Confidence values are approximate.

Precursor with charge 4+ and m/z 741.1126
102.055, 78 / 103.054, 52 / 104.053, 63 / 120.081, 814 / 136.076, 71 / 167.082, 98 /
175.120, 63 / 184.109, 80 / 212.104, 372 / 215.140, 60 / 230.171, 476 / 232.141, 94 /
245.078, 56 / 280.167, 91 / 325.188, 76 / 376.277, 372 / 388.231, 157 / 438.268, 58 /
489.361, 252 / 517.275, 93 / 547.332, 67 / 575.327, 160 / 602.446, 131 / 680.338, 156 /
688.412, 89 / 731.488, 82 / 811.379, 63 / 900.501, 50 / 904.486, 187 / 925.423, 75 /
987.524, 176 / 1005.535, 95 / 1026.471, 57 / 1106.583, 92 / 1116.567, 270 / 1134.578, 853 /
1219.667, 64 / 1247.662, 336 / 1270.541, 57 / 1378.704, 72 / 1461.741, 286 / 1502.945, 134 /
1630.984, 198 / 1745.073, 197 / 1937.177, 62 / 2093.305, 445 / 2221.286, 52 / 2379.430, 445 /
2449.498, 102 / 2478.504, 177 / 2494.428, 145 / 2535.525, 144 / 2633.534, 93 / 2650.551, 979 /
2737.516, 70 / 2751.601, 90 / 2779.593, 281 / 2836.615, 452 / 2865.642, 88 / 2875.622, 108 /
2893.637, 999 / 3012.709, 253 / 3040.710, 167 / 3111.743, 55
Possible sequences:
* [TMT6plex]-HAHLTDTEIMTLVDETNMYEGVGR	0.99
PTMs: a TMT 6/10/11-plex tag on the N-terminus
Chemical formula: C123[13C]4H202N33[15N]O43S2
Calculated mass: 2960.4211 Da
Precursor mass error: +0.1 ppm
Explained intensity: 34%
Protein's organism: Homo sapiens
Stretches of unproven order: H1-A2, T5-D6, T11-V13, D14-E15, G21-V22
Assigned peaks:
- y1, 175.120
- y2, 232.141
- y4, 388.231
- y5, 517.275
- y6, 680.338
- y7, 811.379
- y8, 925.423
- y9, 1026.471
- y11, 1270.541
- b2, 438.268
- b3, 575.327
- b4, 688.412
- b6, 904.486
- b7, 1005.535
- b8, 1134.578
- b9, 1247.662
- b10, 1378.704
- b7-H2O, 987.524
- b8-H2O, 1116.567
- b11-H2O, 1461.741
- a3, 547.332
- a8, 1106.583
- a9, 1219.667
- imm(E), 102.055
- imm(M), 104.053
- imm(Y), 136.076
- intact tag, 230.171

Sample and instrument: The sample under study is from Homo sapiens. The proteins were cleaved with trypsin. Mass spectrometer used: Q Exactive HF-X. Processing: isotope clusters collapsed and converted to charge 1; other peaks left as measured.